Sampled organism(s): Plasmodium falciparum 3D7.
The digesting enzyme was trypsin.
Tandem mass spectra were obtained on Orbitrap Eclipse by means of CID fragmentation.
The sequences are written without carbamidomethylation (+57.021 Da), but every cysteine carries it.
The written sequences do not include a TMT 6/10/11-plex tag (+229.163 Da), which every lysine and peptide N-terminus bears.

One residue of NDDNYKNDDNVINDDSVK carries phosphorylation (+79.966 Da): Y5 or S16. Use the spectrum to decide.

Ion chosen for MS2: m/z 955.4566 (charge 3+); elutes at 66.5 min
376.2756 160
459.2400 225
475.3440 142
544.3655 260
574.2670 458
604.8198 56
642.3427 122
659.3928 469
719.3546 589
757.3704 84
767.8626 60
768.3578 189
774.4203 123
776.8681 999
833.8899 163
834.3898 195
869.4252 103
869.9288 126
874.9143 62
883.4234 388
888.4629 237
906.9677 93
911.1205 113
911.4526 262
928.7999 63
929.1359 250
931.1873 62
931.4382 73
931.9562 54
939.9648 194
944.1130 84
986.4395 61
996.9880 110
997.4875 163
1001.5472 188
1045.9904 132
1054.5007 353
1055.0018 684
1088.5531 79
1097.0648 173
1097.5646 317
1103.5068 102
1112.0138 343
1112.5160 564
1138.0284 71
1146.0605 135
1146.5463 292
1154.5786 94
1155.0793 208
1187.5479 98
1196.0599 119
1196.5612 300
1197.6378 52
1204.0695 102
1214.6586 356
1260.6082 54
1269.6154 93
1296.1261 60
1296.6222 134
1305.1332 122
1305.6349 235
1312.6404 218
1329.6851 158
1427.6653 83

The peptide is NDDNYKNDDNVINDDS(ph)VK, with the modification on S16. Looking at b8++ at 719.3546, b9++ at 776.8681 and b11++ at 883.4234, the match is with S16, not with Y5.

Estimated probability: 99%
Peak identities:
376.2756	y1
475.3440	y2
642.3427	y3
757.3704	y4
986.4395	y6
1312.6404	y9
1427.6653	y10
1146.0605	y15++
459.2400	b2
574.2670	b3
604.8198	b6++
719.3546	b8++
776.8681	b9++
833.8899	b10++
883.4234	b11++
939.9648	b12++
996.9880	b13++
1054.5007	b14++
1112.0138	b15++
544.3655	y3-H3PO4
659.3928	y4-H3PO4
774.4203	y5-H3PO4
888.4629	y6-H3PO4
1001.5472	y7-H3PO4
1214.6586	y9-H3PO4
1329.6851	y10-H3PO4
1097.0648	y15-H3PO4++
1154.5786	y16-H3PO4++
767.8626	b9-H2O++
768.3578	b9-NH3++
874.9143	b11-NH3++
1045.9904	b14-NH3++
1103.5068	b15-NH3++
1196.0599	b17-H3PO4++
834.3898	b10++ iso1
997.4875	b13++ iso1
1055.0018	b14++ iso1
1097.5646	y15-H3PO4++ iso1
1112.5160	b15++ iso1
1155.0793	y16-H3PO4++ iso1
1196.5612	b17-H3PO4++ iso1